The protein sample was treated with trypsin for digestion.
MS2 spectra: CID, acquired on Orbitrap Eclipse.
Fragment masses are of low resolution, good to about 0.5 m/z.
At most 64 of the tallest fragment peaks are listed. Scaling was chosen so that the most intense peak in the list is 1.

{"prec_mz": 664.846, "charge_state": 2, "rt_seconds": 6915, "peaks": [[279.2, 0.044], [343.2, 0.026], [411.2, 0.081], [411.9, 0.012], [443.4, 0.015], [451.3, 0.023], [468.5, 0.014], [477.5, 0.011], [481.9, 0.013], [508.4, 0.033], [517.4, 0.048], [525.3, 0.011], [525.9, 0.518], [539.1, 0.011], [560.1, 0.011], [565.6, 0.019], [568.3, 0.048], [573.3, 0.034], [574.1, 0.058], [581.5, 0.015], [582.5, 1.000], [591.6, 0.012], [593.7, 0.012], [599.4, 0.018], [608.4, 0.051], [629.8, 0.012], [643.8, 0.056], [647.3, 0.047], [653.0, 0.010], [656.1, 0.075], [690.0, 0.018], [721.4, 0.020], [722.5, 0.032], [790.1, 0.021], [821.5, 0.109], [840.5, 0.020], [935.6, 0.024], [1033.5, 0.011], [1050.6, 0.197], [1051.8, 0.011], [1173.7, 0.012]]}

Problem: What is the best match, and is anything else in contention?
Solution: (tmtpro)-TAMNVNDLF (almost certain)

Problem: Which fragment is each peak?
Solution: y(2) at 279.2 | y(4) at 508.4 | b(3) at 608.4 | b(4) at 722.5 | b(5) at 821.5 | b(6) at 935.6 | b(7) at 1050.6 | prec-H2O^2 at 656.1 | b(7) iso1 at 1051.8

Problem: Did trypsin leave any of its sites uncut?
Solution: The peptide contains none.